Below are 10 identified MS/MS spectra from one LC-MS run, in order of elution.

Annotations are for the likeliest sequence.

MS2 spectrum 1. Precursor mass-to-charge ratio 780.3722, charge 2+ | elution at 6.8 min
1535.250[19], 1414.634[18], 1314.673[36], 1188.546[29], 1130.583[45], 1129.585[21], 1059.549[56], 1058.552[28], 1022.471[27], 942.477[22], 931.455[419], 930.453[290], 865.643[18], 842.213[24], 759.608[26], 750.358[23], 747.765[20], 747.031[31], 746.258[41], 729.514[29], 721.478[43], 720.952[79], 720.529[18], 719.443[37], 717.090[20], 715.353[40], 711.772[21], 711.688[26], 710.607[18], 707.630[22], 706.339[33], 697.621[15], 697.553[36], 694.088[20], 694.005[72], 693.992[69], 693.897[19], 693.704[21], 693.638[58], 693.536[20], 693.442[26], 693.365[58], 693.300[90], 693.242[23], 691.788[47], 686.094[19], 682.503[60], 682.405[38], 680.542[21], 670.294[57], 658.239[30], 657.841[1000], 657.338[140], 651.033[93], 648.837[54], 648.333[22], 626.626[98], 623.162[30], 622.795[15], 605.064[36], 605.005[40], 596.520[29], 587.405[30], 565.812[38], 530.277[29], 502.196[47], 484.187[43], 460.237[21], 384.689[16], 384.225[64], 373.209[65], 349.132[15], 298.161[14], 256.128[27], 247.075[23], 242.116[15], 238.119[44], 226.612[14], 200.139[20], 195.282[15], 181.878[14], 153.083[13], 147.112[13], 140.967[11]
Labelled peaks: {"147.112": "y1+", "247.075": "b2+", "373.209": "y3+", "460.237": "y4+", "484.187": "b5-H2O+", "502.196": "b5+", "648.333": "y13-H2O++", "657.338": "y13++", "706.339": "y14-NH3++", "930.453": "y9+", "1058.552": "y10+", "1129.585": "y11+"}
Peptide: MDPSAKPSASQSPEK
Confidence: 99%
Mass error: +0.1 ppm
Bonds covered: 7 of 14
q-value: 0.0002
Source protein: Transcription factor SOX-11 (SOX11, P35716)
Taxon: Homo sapiens
Measured neutral mass: 1558.730 Da

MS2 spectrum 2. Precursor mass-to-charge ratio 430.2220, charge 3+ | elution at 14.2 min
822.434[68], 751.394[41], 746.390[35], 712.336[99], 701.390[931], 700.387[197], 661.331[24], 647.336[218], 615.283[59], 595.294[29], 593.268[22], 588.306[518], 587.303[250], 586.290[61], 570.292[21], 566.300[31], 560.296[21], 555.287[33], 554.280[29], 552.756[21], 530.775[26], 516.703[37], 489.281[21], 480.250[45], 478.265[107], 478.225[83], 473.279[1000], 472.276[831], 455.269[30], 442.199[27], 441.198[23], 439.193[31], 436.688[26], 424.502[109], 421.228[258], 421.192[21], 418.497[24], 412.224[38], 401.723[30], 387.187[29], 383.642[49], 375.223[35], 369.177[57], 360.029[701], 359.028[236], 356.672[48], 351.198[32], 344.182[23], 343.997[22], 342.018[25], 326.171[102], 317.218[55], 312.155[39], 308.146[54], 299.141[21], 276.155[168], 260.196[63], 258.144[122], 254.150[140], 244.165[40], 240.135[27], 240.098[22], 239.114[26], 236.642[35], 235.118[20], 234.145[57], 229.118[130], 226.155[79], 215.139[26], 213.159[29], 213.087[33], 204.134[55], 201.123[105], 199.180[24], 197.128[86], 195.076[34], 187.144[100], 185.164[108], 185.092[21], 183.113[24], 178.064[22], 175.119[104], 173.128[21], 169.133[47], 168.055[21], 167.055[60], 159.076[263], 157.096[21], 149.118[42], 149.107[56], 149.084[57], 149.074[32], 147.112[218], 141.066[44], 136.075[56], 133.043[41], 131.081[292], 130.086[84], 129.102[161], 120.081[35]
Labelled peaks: {"120.081": "imm F", "129.102": "y1-H2O+", "130.086": "y1-NH3+", "147.112": "y1+", "201.123": "a2+", "229.118": "b2+", "234.145": "y2+", "312.155": "b3-H2O+", "478.265": "y4+", "480.250": "y9++", "530.775": "y10++", "586.290": "y11-H2O++", "595.294": "y11++", "751.394": "y7+", "822.434": "y8+"}
Peptide: VETHATATPFSK
Confidence: 90%
Mass error: -1.4 ppm
Bonds covered: 8 of 11
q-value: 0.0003
Source protein: Host cell factor 2 (HCFC2, Q9Y5Z7)
Taxon: Homo sapiens
Measured neutral mass: 1287.644 Da
Probable co-eluting peptide: GTLDPVEK, 2+, precursor 429.73. Ions: b2+ 159.076, y2+ 276.155, y3+ 375.223, b4+ 387.187, y4+ 472.276, y5+ 587.303, y6+ 700.387

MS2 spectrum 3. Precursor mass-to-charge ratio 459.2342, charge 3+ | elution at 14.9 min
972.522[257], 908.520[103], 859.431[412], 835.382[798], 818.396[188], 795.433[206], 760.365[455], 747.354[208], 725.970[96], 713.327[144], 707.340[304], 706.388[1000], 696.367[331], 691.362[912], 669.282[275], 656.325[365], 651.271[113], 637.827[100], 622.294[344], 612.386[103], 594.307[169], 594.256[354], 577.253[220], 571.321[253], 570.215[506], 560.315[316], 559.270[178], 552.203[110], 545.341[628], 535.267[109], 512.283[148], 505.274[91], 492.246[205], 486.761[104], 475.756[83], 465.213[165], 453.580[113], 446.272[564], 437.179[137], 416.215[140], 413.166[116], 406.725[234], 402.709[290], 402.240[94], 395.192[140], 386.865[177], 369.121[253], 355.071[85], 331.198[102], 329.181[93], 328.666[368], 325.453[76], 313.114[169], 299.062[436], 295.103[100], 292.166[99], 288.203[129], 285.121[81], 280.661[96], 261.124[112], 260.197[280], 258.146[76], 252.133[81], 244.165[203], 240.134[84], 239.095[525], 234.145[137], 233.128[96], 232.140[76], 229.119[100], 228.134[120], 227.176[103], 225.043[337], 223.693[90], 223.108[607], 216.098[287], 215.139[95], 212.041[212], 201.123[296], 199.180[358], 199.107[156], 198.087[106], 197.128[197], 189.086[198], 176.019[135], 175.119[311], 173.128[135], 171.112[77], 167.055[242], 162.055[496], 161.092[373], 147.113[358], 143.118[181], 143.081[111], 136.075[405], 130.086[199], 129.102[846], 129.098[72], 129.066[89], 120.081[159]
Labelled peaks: {"129.102": "y1-H2O+", "130.086": "y1-NH3+", "147.113": "y1+", "161.092": "a2+", "189.086": "b2+", "260.197": "y2+", "486.761": "y8++", "512.283": "y4+", "594.307": "y10++", "637.827": "y11++", "696.367": "y6-CH4SO+", "760.365": "y6+", "795.433": "y7-CH4SO+", "859.431": "y7+", "908.520": "y8-CH4SO+", "972.522": "y8+"}
Peptide: TSSQLVTM[Oxidation]HDLK
Confidence: 90%
Mass error: -0.4 ppm
Bonds covered: 8 of 11
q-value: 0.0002
Source protein: General transcription factor 3C polypeptide 5 (GTF3C5, Q9Y5Q8)
Taxon: Homo sapiens
Measured neutral mass: 1374.681 Da

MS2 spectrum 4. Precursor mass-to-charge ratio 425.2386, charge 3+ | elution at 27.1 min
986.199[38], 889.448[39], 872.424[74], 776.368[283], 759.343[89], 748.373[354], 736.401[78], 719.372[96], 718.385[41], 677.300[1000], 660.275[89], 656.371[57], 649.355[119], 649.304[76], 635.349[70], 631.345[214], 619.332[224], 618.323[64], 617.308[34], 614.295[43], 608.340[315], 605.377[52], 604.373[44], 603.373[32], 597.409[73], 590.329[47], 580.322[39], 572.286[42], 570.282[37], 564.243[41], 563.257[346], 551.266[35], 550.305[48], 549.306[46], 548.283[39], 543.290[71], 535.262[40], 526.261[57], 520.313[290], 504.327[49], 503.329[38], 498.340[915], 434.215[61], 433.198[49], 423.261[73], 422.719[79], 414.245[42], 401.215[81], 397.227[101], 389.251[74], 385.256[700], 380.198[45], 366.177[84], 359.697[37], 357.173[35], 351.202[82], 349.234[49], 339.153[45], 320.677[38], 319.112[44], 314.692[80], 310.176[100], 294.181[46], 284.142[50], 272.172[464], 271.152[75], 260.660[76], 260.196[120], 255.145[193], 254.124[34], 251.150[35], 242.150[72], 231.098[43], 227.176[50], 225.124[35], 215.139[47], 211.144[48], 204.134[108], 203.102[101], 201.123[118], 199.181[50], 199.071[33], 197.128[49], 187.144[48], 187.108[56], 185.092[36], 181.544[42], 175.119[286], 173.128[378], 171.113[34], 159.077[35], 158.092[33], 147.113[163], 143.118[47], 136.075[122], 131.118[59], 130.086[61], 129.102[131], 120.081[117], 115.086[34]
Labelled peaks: {"136.075": "imm Y", "158.092": "y1-NH3+", "175.119": "y1+", "199.181": "II-CO internal", "211.144": "IP internal", "227.176": "II internal", "254.124": "b2-NH3+", "255.145": "y2-NH3+", "271.152": "b2+", "272.172": "y2+", "339.153": "b5++", "385.256": "y3+", "434.215": "b3+", "498.340": "y4+", "535.262": "a4+", "563.257": "b4+", "597.409": "y5+", "649.304": "a5+", "660.275": "b5-NH3+", "677.300": "b5+", "748.373": "a6+", "759.343": "b6-NH3+", "776.368": "b6+", "872.424": "b7-NH3+", "889.448": "b7+"}
Peptide: NRYENVIIPR
Confidence: 99%
Mass error: +0.1 ppm
Bonds covered: 8 of 9
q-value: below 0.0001
Source protein: E1A-binding protein p400 (EP400, Q96L91)
Taxon: Homo sapiens
Measured neutral mass: 1272.694 Da

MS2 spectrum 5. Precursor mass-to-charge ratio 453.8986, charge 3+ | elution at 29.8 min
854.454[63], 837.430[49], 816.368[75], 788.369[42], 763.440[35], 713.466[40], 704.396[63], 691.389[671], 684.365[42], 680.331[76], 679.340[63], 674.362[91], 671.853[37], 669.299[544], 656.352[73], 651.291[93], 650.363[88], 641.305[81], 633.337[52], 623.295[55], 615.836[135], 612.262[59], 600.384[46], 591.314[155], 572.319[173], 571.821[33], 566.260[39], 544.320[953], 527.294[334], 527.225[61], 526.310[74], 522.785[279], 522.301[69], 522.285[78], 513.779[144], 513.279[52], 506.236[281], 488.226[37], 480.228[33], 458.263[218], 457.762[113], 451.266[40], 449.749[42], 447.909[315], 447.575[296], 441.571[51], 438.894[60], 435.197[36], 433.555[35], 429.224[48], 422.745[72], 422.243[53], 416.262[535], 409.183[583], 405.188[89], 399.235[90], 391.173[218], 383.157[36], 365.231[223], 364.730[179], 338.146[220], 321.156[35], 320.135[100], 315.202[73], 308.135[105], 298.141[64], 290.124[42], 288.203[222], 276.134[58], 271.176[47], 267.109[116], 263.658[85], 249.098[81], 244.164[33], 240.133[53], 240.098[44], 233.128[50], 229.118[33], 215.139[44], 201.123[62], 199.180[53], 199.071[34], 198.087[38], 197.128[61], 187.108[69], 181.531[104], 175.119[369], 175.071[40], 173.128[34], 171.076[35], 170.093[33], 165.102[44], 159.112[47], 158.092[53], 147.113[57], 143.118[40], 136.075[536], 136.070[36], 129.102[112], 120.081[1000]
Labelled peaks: {"120.081": "imm F", "136.075": "imm Y", "158.092": "y1-NH3+", "175.119": "y1+", "240.133": "AAP internal", "249.098": "b2-H2O+", "267.109": "b2+", "271.176": "y2-NH3+", "276.134": "FQ internal", "288.203": "y2+", "320.135": "b3-H2O+", "338.146": "b3+", "391.173": "b4-H2O+", "399.235": "y3-NH3+", "409.183": "b4+", "416.262": "y3+", "488.226": "b5-H2O+", "506.236": "b5+", "526.310": "y4-H2O+", "527.294": "y4-NH3+", "544.320": "y4+", "641.305": "a6+", "651.291": "b6-H2O+", "669.299": "b6+", "674.362": "y5-NH3+", "691.389": "y5+", "788.369": "a7+", "816.368": "b7+", "837.430": "y6-NH3+", "854.454": "y6+"}
Peptide: EHAAPYFQQLR
Confidence: 99%
Mass error: +0.6 ppm
Bonds covered: 9 of 10
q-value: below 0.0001
Source protein: E1A-binding protein p400 (EP400, Q96L91)
Taxon: Homo sapiens
Measured neutral mass: 1358.674 Da

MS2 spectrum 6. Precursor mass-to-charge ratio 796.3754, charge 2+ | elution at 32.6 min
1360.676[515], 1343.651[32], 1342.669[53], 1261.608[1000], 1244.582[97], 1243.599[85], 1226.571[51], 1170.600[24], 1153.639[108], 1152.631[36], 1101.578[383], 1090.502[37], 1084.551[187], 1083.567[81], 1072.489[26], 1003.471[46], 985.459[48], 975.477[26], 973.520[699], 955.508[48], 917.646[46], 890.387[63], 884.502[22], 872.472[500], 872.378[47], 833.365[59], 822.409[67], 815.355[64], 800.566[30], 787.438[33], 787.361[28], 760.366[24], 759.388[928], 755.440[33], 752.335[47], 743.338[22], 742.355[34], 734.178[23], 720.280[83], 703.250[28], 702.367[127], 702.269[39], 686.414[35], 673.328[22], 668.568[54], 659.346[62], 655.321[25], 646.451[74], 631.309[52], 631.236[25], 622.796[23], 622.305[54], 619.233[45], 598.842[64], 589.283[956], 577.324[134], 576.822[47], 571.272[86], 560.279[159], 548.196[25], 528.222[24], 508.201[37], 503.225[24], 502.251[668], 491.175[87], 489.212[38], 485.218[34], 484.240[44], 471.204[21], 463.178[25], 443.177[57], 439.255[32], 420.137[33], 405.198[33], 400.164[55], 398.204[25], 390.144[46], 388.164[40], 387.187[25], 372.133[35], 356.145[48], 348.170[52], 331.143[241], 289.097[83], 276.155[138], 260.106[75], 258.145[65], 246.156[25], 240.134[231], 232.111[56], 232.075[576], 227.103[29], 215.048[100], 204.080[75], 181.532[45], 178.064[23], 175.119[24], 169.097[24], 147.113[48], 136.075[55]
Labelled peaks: {"147.113": "y1+", "204.080": "a2+", "227.103": "PE internal", "232.075": "b2+", "232.111": "C[Carbamidomethyl]V-CO internal", "258.145": "y2-H2O+", "260.106": "C[Carbamidomethyl]V internal", "276.155": "y2+", "289.097": "C[Carbamidomethyl]Q internal", "331.143": "b3+", "356.145": "PEE internal", "372.133": "C[Carbamidomethyl]QT-H2O internal", "387.187": "y3-H2O+", "388.164": "VC[Carbamidomethyl]Q internal", "390.144": "C[Carbamidomethyl]QT internal", "405.198": "y3+", "420.137": "C[Carbamidomethyl]VC[Carbamidomethyl] internal", "443.177": "SPEE internal", "463.178": "a4+", "484.240": "y4-H2O+", "489.212": "VC[Carbamidomethyl]QT internal", "491.175": "b4+", "502.251": "y4+", "503.225": "C[Carbamidomethyl]QTL internal", "548.196": "C[Carbamidomethyl]VC[Carbamidomethyl]Q internal", "571.272": "y5-H2O+", "589.283": "y5+", "619.233": "b5+", "622.305": "y11-H2O++", "622.796": "y11-NH3++", "631.309": "y11++", "702.269": "b6-H2O+", "702.367": "y6+", "703.250": "b6-NH3+", "720.280": "b6+", "742.355": "y7-NH3+", "759.388": "y7+", "815.355": "b7-H2O+", "833.365": "b7+", "872.378": "b8-H2O+", "872.472": "y8+", "890.387": "b8+", "955.508": "y9-H2O+", "973.520": "y9+", "975.477": "a9+", "985.459": "b9-H2O+", "1003.471": "b9+", "1072.489": "b10-H2O+", "1083.567": "y10-H2O+", "1084.551": "y10-NH3+", "1090.502": "b10+", "1101.578": "y10+", "1243.599": "y11-H2O+", "1244.582": "y11-NH3+", "1261.608": "y11+", "1342.669": "y12-H2O+", "1343.651": "y12-NH3+", "1360.676": "y12+"}
Peptide: AC[Carbamidomethyl]VC[Carbamidomethyl]QTLGISPEEK
Confidence: 99%
Mass error: -1.2 ppm
Bonds covered: 12 of 13
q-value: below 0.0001
Source protein: Structural maintenance of chromosomes flexible hinge domain-containing protein 1 (SMCHD1, A6NHR9)
Taxon: Homo sapiens
Measured neutral mass: 1590.736 Da

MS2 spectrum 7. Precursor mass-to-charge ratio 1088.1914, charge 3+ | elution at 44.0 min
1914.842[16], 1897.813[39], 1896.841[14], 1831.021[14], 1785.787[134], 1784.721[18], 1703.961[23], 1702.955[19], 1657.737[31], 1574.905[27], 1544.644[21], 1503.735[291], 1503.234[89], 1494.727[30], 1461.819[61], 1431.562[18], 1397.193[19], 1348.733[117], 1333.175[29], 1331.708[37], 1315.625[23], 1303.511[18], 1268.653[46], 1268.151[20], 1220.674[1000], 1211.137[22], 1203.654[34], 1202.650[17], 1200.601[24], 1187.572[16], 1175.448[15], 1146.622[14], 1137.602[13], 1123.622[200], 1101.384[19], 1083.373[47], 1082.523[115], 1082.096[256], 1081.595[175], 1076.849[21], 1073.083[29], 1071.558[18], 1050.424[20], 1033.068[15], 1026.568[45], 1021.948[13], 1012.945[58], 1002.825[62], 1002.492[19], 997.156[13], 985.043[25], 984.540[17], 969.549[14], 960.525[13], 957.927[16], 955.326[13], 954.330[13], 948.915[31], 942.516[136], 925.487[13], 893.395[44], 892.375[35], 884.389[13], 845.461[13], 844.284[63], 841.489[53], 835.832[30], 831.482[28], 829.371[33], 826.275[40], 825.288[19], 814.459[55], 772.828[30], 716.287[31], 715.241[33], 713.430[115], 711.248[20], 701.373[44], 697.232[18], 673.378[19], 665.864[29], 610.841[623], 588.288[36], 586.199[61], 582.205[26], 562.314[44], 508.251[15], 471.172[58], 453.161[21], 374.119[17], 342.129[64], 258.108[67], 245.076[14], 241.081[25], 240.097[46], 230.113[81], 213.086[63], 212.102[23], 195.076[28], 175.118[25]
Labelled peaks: {"175.118": "y1+", "213.086": "PD internal", "230.113": "a2+", "240.097": "b2-H2O+", "241.081": "b2-NH3+", "245.076": "DE internal", "258.108": "b2+", "342.129": "EPD internal", "374.119": "DEE internal", "453.161": "b4-NH3+", "471.172": "EPDE internal", "508.251": "PPGQQ internal", "562.314": "y10++", "582.205": "b5-NH3+", "586.199": "PDEED internal", "588.288": "PPHQQ internal", "610.841": "y11++", "665.864": "y12-H2O++", "701.373": "PPHQQL internal", "711.248": "b6-NH3+", "713.430": "y6+", "715.241": "PDEEDE internal", "825.288": "b7-H2O+", "826.275": "b7-NH3+", "835.832": "b14-H2O++", "841.489": "y7+", "892.375": "b15-H2O++", "948.915": "b16-H2O++", "954.330": "b8-H2O+", "955.326": "b8-H2O+ M+1", "957.927": "b16++", "969.549": "y8+", "984.540": "y17++", "985.043": "y17++ M+1", "1002.492": "y26+++", "1002.825": "y26+++ M+1", "1012.945": "b17-H2O++", "1021.948": "b17++", "1026.568": "y9+", "1033.068": "y18++", "1073.083": "y19-NH3++", "1081.595": "y19++", "1082.096": "y19++ M+1", "1082.523": "precursor-NH3+++", "1083.373": "b9-H2O+", "1101.384": "b9+", "1123.622": "y10+", "1137.602": "y20-NH3++", "1203.654": "y11-NH3+", "1220.674": "y11+", "1268.151": "y22++", "1268.653": "y22++ M+1", "1331.708": "y12-NH3+", "1348.733": "y12+", "1397.193": "y24++", "1461.819": "y13+", "1494.727": "y26-NH3++", "1503.234": "y26++", "1503.735": "y26++ M+1", "1574.905": "y14+", "1702.955": "y15+", "1703.961": "y15+ M+1", "1784.721": "b15-NH3+", "1831.021": "y16+", "1897.813": "b16-NH3+", "1914.842": "b16+"}
Peptide: QEPDEEDEEPPHQQLLQPPGQQPSQLLR
Confidence: 99%
Mass error: -0.4 ppm
Bonds covered: 18 of 27
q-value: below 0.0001
Source protein: Transcription factor SOX-11 (SOX11, P35716)
Taxon: Homo sapiens
Measured neutral mass: 3261.552 Da

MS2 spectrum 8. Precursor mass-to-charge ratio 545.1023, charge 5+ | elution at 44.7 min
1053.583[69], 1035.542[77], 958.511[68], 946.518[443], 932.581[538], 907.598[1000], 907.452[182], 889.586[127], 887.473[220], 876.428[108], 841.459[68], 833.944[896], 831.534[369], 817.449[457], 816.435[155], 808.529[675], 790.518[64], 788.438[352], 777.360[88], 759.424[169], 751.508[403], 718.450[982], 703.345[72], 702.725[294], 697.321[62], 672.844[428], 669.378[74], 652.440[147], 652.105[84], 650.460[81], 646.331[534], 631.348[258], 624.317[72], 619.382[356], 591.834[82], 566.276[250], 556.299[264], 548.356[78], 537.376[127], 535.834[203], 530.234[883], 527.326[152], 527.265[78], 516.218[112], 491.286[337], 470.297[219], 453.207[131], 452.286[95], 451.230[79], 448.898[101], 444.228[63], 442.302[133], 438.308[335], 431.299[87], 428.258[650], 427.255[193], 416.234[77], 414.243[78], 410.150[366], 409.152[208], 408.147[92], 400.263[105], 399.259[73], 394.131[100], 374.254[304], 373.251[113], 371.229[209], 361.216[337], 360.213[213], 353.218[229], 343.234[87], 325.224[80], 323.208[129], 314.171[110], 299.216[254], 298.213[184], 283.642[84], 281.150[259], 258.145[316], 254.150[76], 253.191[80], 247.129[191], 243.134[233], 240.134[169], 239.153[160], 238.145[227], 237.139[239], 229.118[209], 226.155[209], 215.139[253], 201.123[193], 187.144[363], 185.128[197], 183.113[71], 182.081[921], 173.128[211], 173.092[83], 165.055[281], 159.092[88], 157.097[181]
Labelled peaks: {"173.128": "a2+", "183.113": "b2-H2O+", "201.123": "b2+", "240.134": "SGI-H2O internal", "254.150": "b3-H2O+", "258.145": "SGI internal", "283.642": "y4++", "323.208": "PKP internal", "448.898": "y11+++", "548.356": "PKPPK internal", "556.299": "y14+++", "566.276": "y4+", "624.317": "y10++", "631.348": "y16+++", "672.844": "y11++", "697.321": "y5+", "702.725": "y18+++", "759.424": "y20+++", "788.438": "y21+++", "817.449": "y22+++", "833.944": "y14++", "907.452": "y7+", "946.518": "y16++", "1035.542": "y8+", "1053.583": "y18++"}
Peptide: VTASSGITIPKPPKPPDKPLMPYMR
Confidence: 99%
Mass error: -0.2 ppm
Bonds covered: 13 of 24
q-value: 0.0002
Source protein: SWI/SNF-related matrix-associated actin-dependent regulator of chromatin subfamily E member 1 (SMARCE1, Q969G3)
Taxon: Homo sapiens
Measured neutral mass: 2720.475 Da

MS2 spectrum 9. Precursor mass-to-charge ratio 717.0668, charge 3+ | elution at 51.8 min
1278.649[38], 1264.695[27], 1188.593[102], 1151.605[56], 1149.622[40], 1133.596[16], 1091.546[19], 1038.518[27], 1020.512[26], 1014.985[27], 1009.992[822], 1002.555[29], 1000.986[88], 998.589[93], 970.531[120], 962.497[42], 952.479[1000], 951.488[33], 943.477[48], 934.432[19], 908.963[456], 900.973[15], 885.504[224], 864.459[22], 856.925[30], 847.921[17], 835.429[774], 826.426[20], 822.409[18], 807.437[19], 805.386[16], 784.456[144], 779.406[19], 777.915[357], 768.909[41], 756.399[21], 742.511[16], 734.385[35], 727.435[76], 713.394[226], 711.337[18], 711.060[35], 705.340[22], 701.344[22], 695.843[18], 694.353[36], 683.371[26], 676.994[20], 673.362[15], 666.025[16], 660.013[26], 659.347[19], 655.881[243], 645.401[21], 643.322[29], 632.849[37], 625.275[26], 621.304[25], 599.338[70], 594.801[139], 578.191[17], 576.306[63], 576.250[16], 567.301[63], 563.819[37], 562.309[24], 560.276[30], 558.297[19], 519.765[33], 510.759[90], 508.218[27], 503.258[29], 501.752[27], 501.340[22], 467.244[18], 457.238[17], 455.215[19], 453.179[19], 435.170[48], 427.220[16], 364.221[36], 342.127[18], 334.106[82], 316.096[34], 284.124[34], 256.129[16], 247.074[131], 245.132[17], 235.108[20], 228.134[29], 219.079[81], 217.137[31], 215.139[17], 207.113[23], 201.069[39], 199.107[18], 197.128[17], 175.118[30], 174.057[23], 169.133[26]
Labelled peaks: {"364.221": "y7++", "467.244": "b9-H2O++", "501.340": "y5+", "510.759": "b10-H2O++", "519.765": "b10++", "567.301": "b11-H2O++", "576.306": "b11++", "632.849": "b12++", "683.371": "b13++", "694.353": "b6+", "711.060": "precursor-H2O+++", "727.435": "y7+", "784.456": "y8+", "807.437": "b7+", "864.459": "b8+", "885.504": "y9+", "900.973": "b18-H2O++", "951.488": "b9+", "998.589": "y10+", "1020.512": "b10-H2O+", "1038.518": "b10+", "1133.596": "b11-H2O+", "1151.605": "b11+", "1264.695": "b12+"}
Peptide: KVEHEALGSSLLTGPEGLLAK
Confidence: 99%
Mass error: -0.2 ppm
Bonds covered: 10 of 20
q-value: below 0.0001
Source protein: KAT8 regulatory NSL complex subunit 2 (KANSL2, Q9H9L4)
Taxon: Homo sapiens
Measured neutral mass: 2148.179 Da

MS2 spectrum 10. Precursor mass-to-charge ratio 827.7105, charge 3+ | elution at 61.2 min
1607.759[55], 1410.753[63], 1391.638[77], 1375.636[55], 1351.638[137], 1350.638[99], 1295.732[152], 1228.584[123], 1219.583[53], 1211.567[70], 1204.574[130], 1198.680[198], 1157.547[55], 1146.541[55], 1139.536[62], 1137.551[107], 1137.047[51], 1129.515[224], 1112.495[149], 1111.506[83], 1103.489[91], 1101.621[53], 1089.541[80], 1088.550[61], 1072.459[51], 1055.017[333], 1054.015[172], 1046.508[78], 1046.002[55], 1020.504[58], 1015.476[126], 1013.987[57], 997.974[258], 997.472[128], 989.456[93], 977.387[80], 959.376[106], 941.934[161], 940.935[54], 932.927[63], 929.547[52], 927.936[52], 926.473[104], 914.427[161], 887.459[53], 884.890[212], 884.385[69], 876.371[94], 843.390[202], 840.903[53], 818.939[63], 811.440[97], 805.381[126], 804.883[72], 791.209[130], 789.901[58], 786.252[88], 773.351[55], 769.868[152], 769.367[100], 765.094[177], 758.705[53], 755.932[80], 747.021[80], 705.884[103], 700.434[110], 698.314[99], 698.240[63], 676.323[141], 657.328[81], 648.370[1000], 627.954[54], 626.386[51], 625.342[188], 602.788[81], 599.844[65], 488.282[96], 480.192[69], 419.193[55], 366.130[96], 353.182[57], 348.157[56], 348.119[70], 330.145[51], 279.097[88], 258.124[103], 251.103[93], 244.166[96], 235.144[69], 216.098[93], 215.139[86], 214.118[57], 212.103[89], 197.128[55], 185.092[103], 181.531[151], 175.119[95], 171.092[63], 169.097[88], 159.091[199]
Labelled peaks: {"215.139": "a2+", "353.182": "b3-H2O+", "657.328": "y5+", "843.390": "y7+", "914.427": "y8+", "940.935": "y16++", "959.376": "b8-H2O+", "977.387": "b8+", "989.456": "y17-H2O++", "997.472": "y9-H2O+", "1015.476": "y9+", "1072.459": "b9-H2O+", "1111.506": "y10-H2O+", "1112.495": "y10-NH3+", "1129.515": "y10+", "1211.567": "y11-NH3+", "1228.584": "y11+", "1391.638": "y12+"}
Peptide: EIQDDM[Oxidation]QTLYVNTAADSFEFK
Confidence: 90%
Mass error: +1.7 ppm
Bonds covered: 9 of 20
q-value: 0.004
Source protein: Structural maintenance of chromosomes flexible hinge domain-containing protein 1 (SMCHD1, A6NHR9)
Taxon: Homo sapiens
Measured neutral mass: 2480.110 Da
Probable co-eluting peptide: NPDLHEDNVTEQTHHIIIPSYAAWFDYNSVHAIER, 5+, precursor 827.20. Ions: y1+ 175.119, b2+ 212.103, y4+ 488.282, y5+ 625.342, y7+ 811.440, y9+ 1088.550, y11+ 1350.638, y13+ 1607.759

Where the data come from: The specimen is from Homo sapiens. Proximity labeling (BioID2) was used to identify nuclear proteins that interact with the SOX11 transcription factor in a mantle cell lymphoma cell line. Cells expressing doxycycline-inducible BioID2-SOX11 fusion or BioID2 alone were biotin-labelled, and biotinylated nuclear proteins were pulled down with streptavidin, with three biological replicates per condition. Recorded for this sample: strain: JVM2; material: nuclear protein extract; genotype: BioID2-SOX11 fusion; treatment: doxycycline 0.1 ug/mL and biotin 50 uM; time: 24 h; extract: streptavidin pull-down of biotinylated proteins. Peptides were produced with trypsin as the protease. Spectra were acquired by HCD fragmentation; the instrument was Orbitrap Fusion Lumos.